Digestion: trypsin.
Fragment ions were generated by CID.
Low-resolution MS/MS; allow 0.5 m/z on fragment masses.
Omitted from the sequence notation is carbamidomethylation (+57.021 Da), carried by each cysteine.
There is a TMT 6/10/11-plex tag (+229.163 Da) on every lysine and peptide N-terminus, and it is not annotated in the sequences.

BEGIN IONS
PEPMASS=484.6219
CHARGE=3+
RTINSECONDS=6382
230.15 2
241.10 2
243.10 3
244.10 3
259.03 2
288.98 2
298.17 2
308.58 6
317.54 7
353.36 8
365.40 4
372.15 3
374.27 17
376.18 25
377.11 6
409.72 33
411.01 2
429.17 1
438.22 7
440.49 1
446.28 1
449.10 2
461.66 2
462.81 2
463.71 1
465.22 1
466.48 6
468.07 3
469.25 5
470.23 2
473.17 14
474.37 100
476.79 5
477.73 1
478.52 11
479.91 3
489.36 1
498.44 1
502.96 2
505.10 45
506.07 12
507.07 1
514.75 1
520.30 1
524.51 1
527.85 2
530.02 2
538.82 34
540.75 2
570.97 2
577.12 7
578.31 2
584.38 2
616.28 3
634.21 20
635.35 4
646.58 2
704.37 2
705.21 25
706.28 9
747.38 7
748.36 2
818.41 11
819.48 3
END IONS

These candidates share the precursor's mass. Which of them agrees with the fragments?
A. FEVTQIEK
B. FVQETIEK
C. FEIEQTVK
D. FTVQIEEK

D
Matches among the b and y ions: 5 for A, 4 for B, 6 for C and 11 for D.

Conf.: highly likely, 95%
Identified fragments: 317.54 is y3²⁺, 353.36 is b4²⁺, 374.27 is y4²⁺, 376.18 is y1, 409.72 is b5²⁺, 438.22 is y5²⁺, 474.37 is b6²⁺, 505.10 is y2, 506.07 is y2 13C, 577.12 is b3, 578.31 is b3 13C, 616.28 is y3-H2O, 634.21 is y3, 635.35 is y3 13C, 705.21 is b4, 706.28 is b4 13C, 747.38 is y4, 748.36 is y4 13C, 818.41 is b5, 819.48 is b5 13C